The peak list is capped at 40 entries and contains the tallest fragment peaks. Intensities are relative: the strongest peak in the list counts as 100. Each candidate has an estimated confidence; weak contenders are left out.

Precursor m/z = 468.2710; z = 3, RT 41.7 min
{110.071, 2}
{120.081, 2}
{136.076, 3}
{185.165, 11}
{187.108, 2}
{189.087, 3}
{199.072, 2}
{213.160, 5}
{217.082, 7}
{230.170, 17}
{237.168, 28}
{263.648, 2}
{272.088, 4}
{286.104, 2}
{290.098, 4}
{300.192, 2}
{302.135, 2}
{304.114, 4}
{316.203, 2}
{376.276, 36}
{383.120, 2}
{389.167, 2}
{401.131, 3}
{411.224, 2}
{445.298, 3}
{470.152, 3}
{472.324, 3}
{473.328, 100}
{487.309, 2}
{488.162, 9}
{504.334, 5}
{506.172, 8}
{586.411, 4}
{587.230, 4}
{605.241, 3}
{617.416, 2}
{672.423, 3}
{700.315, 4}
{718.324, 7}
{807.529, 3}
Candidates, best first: {"LVSESSDVLPK(tmt)": 0.99}
Monoisotopic mass: 1401.7918 Da
Share of listed intensity explained: 80%
Cleavages seen: 6 of 10
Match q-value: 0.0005
Source protein: Keratin, type II cytoskeletal 8 (KRT8, P05787)
Organism: Homo sapiens
Precursor neutral mass: 1401.791 Da
Explained peaks: y1+ 376.276 | y2+ 473.328 | y2++ 237.168 | y3+ 586.411 | b2+ 213.160 | b3+ 300.192 | b7+ 718.324 | b4-H2O+ 411.224 | b7-H2O+ 700.315 | a2+ 185.165 | int VS 187.108 | int SE-CO 189.087 | int SE-H2O 199.072 | int SE 217.082 | int SSD-H2O 272.088 | int SES-H2O 286.104 | int SSD 290.098 | int SDV 302.135 | int SES 304.114 | int SSDV 389.167 | tag ion 230.170

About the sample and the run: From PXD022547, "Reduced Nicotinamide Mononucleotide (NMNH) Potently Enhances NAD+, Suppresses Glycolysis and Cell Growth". Sample organism: Homo sapiens. Sample details: material: cultured cells. The protein sample was treated with trypsin for digestion. These are HCD spectra acquired on Orbitrap Fusion Lumos.